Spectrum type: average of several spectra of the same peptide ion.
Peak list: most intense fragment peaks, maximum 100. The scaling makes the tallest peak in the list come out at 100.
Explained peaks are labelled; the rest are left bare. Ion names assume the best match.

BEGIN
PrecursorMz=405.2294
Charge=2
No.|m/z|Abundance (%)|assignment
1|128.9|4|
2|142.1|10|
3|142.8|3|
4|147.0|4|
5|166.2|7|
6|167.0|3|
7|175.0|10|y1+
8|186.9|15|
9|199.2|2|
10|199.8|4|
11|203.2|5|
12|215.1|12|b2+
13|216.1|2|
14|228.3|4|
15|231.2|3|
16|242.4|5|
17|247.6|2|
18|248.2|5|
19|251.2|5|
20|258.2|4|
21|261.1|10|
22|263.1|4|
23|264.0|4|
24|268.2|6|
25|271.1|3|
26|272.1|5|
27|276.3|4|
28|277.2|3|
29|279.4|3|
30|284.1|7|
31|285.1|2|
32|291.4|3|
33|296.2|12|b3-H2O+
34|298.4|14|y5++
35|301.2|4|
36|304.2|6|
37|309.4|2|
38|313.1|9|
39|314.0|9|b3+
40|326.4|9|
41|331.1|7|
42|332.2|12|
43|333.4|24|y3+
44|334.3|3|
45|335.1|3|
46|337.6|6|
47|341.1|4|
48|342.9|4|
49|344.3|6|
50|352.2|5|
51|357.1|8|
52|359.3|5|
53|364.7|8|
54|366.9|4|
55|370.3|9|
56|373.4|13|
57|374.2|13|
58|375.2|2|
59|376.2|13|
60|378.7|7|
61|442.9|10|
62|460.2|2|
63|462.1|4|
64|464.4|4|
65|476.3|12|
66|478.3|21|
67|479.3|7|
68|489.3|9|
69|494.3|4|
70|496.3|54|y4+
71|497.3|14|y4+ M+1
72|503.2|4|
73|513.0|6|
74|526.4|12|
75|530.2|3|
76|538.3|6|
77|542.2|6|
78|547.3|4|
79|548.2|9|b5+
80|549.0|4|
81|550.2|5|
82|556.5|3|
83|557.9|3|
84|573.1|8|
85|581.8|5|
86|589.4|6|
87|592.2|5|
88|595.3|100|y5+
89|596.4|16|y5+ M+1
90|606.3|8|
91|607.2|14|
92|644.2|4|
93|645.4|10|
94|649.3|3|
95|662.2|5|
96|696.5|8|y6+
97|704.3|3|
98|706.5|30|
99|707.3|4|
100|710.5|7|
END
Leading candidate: LTVYASR
Conf.: 99%
Chemical formula: C36H60N10O11
Calculated monoisotopic mass: 808.4443 Da
Matched intensity: 34%
From protein: Proteasome component ecm29 (ecm29, Q9P7H8)

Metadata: The sample is from Schizosaccharomyces pombe. Fragmentation = CID. Expect fragment mass errors of up to 0.5 m/z.